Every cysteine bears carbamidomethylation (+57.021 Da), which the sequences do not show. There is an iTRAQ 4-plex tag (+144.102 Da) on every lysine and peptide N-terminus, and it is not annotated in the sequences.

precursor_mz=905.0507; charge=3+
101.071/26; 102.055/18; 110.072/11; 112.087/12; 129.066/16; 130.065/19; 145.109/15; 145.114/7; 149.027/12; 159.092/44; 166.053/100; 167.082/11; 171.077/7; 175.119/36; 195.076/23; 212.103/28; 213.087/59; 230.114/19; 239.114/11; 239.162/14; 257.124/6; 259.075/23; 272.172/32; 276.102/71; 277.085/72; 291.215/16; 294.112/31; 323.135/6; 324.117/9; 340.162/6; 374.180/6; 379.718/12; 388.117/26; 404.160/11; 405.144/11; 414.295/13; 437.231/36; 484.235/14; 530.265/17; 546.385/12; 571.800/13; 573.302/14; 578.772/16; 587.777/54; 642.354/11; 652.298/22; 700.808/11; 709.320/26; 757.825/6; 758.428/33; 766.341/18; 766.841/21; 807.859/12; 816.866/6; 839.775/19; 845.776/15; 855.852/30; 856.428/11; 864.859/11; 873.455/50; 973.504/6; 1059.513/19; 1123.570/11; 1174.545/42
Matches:
- LRTQDDGEDENNTWNGNSTQQM(+15.99) (0.90)
Elemental formula: C104[13C]3H165N34[15N]O46S | Theoretical neutral mass: 2712.1440 Da | Explained intensity: 62% | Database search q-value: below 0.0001 | From protein: UBX domain-containing protein 4 (Ubxn4, Q8VCH8) | Residues: 485-506 | Organism: Mus musculus
Peak identities:
* 166.053 = y1
* 277.085 = y2-17
* 276.102 = y2-18
* 587.777 = b9(2+)
* 873.455 = b6
* 159.092 = imm W
* 1174.545 = b9
* 437.231 = b6(2+)
* 758.428 = b5
* 294.112 = y2
* 101.071 = imm Q
* 709.320 = b11(2+)
* 652.298 = b10(2+)
* 766.841 = b12(2+) iso1
* 1059.513 = b8
* 230.114 = y2-64
* 102.055 = imm E
* 766.341 = b12(2+)
* 530.265 = b8(2+)
* 578.772 = b9-18(2+)
* 145.109 = intact tag
* 414.295 = b2
* 807.859 = b13-18(2+)
* 379.718 = b5(2+)
* 112.087 = imm R-17
* 700.808 = b11-17(2+)
* 405.144 = y3-17
* 856.428 = b6-17
* 404.160 = y3-18
* 257.124 = QQ internal
* 816.866 = b13(2+)
* 757.825 = b12-17(2+)

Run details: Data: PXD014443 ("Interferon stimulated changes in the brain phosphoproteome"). The sample was obtained from Mus musculus. The study asks how type I interferon (IFN-α) changes protein phosphorylation in the brain. Primary mouse microglia and astrocytes were treated with IFN-α for 0, 5, 15 and 30 min, and cerebella of transgenic GIFN39 mice with brain-targeted IFN-α production were compared with wild-type mice. Conditions were multiplexed with isobaric labels, and peptides were split into phospho-enriched and non-phosphorylated populations with HILIC fractionation. Sample details: material: primary astrocytes; extract: singly phosphorylated peptides; fraction: 2. Peptides were produced with trypsin as the protease. Spectra were acquired on Q Exactive.